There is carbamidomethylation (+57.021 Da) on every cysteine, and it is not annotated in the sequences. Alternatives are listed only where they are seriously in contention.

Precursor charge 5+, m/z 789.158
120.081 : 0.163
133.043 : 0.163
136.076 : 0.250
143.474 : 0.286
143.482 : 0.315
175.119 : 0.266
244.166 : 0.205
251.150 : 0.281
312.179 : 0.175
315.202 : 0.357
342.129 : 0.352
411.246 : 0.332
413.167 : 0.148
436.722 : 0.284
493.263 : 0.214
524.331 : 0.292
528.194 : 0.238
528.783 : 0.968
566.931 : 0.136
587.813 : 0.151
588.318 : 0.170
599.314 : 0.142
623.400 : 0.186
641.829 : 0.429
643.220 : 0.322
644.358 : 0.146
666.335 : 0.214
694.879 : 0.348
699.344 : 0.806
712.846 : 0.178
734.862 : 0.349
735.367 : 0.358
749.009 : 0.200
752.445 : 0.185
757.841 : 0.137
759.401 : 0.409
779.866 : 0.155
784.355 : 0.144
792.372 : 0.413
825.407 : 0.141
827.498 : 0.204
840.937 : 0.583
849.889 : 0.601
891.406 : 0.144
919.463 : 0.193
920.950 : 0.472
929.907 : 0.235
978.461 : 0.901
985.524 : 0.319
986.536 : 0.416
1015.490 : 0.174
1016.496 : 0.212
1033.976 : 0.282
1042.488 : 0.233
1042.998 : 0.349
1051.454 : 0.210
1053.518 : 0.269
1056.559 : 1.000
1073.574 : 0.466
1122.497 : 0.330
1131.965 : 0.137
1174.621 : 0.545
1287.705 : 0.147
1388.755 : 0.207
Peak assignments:
* 120.081 = Imm-F
* 133.043 = Imm-C(cam)
* 136.076 = Imm-Y
* 175.119 = y1
* 251.150 = b2
* 312.179 = y2
* 342.129 = internal PED
* 411.246 = y3
* 413.167 = internal APED
* 436.722 = b7++
* 493.263 = b8++
* 524.331 = y4
* 528.194 = internal PEDAD
* 528.783 = b9++
* 566.931 = b15+++
* 587.813 = y10++
* 588.318 = b5-H2O
* 623.400 = y5
* 641.829 = b11++
* 643.220 = internal PEDADD
* 644.358 = y11++
* 694.879 = y12++
* 699.344 = b12++
* 734.862 = b13++
* 735.367 = b13++ isotope
* 752.445 = y6
* 759.401 = y13++
* 792.372 = b14++
* 840.937 = y14++
* 849.889 = b15++
* 920.950 = y15++
* 929.907 = b16++
* 978.461 = y16++
* 985.524 = b8
* 986.536 = y8
* 1033.976 = y17-NH3++
* 1042.488 = y17++
* 1042.998 = y17++ isotope
* 1051.454 = b18++
* 1056.559 = b9
* 1073.574 = y9
* 1122.497 = y18++
* 1174.621 = y10
* 1287.705 = y11
* 1388.755 = y12
Candidate sequences:
1. LHQNLHELAPEDADDCQDCYETLTSSFEVIVHR [0.99]
PTMs: only the fixed ones; Chemical formula: C167H253N47O60S2; Monoisotopic mass: 3940.7632 Da; Share of listed intensity explained: 81%; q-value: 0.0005; Source protein: Zinc finger protein sdc-3 (sdc-3, P34706); Species: Caenorhabditis elegans

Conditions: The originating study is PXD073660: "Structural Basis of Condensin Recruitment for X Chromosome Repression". Taxon: Caenorhabditis elegans. Sample details: treatment: BS3 cross-linking; dose: 0.5 mM BS3; extract: in-gel trypsin digest of cross-linked bands. Protein cleavage by trypsin. Spectra from Orbitrap Ascend.